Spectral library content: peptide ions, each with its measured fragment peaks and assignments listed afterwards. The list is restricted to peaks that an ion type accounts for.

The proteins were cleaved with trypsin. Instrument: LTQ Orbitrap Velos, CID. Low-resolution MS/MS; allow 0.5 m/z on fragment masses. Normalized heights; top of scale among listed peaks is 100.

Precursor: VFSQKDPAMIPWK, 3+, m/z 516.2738
247.12	7	b2
401.94	2	b7^2
421.83	12	y7^2
428.38	12	b8-18^2 or y11-18^3
430.29	14	y3
431.28	3	y3 isotope
437.41	9	b8^2
543.42	8	y4
544.45	2	y4 isotope
559.47	5	b10^2
607.55	4	y10^2
651.09	100	y11^2
674.42	18	y5
675.45	5	y5 isotope
687.40	2	b6-18
700.99	4	b12^2
705.48	6	b6
706.51	1	b6 isotope
724.62	11	y12^2
842.55	3	y7
873.50	3	b8
Match probability: 99%

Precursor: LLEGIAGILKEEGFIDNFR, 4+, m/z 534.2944
227.12	3	b2
276.20	4	y4^2
322.13	3	y2
332.77	32	y5^2
406.32	5	y6^2
436.22	13	y3
437.28	3	y3 isotope
440.87	3	b9^2
494.43	9	y12^3
551.29	84	y4
552.28	22	y4 isotope
597.44	6	b6
627.99	6	y10^2
634.08	4	b12^2
636.98	23	y17^3
654.44	8	b7
655.36	2	b7 isotope
662.61	55	b13^2
664.40	21	y5
665.41	8	y5 isotope
684.60	14	y11^2
727.10	9	b14-18^2
736.15	100	b14^2
767.46	9	b8
768.53	3	b8 isotope
769.64	7	y13^2
792.67	4	b15^2
805.20	3	y14^2
880.65	4	b9
881.49	1	b9 isotope
945.59	3	y17-18^2
1323.78	2	b13
1324.74	2	b13 isotope
Match probability: 99%